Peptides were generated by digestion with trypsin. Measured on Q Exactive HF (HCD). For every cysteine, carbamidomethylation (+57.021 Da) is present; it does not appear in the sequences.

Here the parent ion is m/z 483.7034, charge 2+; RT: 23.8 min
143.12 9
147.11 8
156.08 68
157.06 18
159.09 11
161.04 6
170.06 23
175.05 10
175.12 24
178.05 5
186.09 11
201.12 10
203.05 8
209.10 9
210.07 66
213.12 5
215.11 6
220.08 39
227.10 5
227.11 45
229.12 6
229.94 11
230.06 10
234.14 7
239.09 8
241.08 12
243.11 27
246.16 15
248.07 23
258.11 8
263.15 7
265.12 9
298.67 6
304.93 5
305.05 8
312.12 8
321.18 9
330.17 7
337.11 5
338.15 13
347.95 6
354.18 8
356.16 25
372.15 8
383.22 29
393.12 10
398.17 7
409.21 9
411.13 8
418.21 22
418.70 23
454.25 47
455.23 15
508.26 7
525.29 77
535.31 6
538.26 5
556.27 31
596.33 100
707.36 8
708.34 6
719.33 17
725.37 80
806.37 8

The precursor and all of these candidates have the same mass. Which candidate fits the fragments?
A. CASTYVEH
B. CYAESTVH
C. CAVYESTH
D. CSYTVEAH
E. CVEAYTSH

D

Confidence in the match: confident
Peak identities: y1 at 156.08, y2-H2O at 209.10, a2 at 220.08, y2 at 227.11, b2-H2O at 230.06, b2 at 248.07, int. TVE at 330.17, y3-H2O at 338.15, y3 at 356.16, b3-H2O at 393.12, b3 at 411.13, y4 at 455.23, y5-H2O at 538.26, y5 at 556.27, y6 at 719.33, y7 at 806.37